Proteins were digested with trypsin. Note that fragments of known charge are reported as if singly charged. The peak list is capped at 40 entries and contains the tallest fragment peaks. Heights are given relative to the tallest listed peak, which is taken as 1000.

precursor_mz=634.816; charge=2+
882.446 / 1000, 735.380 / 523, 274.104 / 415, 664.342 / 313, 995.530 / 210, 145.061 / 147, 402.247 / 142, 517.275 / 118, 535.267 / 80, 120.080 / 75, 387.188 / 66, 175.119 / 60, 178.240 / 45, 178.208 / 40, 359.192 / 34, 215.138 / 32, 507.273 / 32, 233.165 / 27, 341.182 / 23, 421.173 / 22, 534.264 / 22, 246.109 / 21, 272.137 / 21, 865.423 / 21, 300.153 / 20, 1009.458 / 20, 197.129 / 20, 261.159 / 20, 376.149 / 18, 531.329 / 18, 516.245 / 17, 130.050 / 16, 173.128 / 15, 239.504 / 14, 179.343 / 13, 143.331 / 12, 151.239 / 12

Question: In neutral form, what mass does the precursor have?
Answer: Neutral mass = 2 × (m/z − 1.00728) = 1267.617 Da.

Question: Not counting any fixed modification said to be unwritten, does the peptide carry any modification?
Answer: No, none to report.

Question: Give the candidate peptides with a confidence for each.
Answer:
* SGEIFAFDLNR | 0.99

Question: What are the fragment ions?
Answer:
m/z 120.08: F immonium
m/z 145.06: b_2
m/z 175.12: y_1
m/z 233.17: int IF-CO
m/z 246.11: a_3
m/z 261.16: int IF
m/z 272.14: y_2-NH3
m/z 274.10: b_3
m/z 300.15: int GEI
m/z 359.19: y_6-H2O++
m/z 387.19: b_4
m/z 402.25: y_3
m/z 516.25: b_5-H2O
m/z 517.28: y_4
m/z 664.34: y_5
m/z 735.38: y_6
m/z 865.42: y_7-NH3
m/z 882.45: y_7
m/z 995.53: y_8

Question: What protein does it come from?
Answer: Protein ELYS isoform X1 (LOC113497343, A0A7E5VWF4, Trichoplusia ni), residues 158 to 168.